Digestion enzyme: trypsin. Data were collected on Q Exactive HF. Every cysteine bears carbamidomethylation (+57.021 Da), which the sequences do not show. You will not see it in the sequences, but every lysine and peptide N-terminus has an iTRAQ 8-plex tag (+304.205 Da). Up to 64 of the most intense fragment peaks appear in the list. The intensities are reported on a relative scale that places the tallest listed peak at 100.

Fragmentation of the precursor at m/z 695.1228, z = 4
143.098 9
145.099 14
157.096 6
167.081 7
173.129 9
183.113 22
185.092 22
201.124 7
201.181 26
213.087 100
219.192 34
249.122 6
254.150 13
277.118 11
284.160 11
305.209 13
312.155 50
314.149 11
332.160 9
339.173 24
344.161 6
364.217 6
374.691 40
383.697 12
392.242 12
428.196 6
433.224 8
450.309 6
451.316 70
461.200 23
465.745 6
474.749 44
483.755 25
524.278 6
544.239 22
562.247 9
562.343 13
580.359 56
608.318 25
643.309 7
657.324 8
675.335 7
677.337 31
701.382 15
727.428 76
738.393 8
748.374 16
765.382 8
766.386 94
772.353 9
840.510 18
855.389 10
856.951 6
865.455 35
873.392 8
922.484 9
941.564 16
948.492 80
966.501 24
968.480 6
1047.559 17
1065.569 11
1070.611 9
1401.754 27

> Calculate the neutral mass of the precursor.
Neutral mass: 2776.462 Da; formula: (m/z − 1.00728) × 4.

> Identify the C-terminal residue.
K = lysine.

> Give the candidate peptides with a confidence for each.
SSESAVTVPDVPSFETLFEK
How sure: 0.99
Other possibilities: -

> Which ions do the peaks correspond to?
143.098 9 ?
145.099 14 ?
157.096 6 int(PS-CO)
167.081 7 int(PS-H2O)
173.129 9 int(VT-CO)
183.113 22 int(VT-H2O)
185.092 22 int(PS)
201.124 7 int(VT)
201.181 26 ?
213.087 100 int(PD)
219.192 34 ?
249.122 6 int(FE-CO)
254.150 13 ?
277.118 11 int(FE)
284.160 11 int(VPS)
305.209 13 cleaved tag
312.155 50 int(VPD)
314.149 11 int(PSF-H2O)
332.160 9 int(PSF)
339.173 24 ?
344.161 6 ?
364.217 6 y3²⁺
374.691 40 ?
383.697 12 ?
392.242 12 b1
428.196 6 ?
433.224 8 ?
450.309 6 ?
451.316 70 y1
461.200 23 int(PSFE)
465.745 6 ?
474.749 44 ?
483.755 25 ?
524.278 6 ?
544.239 22 ?
562.247 9 int(PSFET)
562.343 13 y2-H2O
580.359 56 y2
608.318 25 b3
643.309 7 int(PDVPSF)
657.324 8 ?
675.335 7 int(PSFETL)
677.337 31 b4-H2O
701.382 15 y9²⁺
727.428 76 y3
738.393 8 a5
748.374 16 b5-H2O
765.382 8 ?
766.386 94 b5
772.353 9 ?
840.510 18 y4
855.389 10 ?
856.951 6 y12²⁺
865.455 35 b6
873.392 8 ?
922.484 9 ?
941.564 16 y5
948.492 80 b7-H2O
966.501 24 b7
968.480 6 ?
1047.559 17 b8-H2O
1065.569 11 b8
1070.611 9 ?
1401.754 27 y9

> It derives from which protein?
Hemocyanin subunit L2 (C7M84_018733, A0A423SGU8), residues 187 to 206; number of other genes with the same peptide: 6.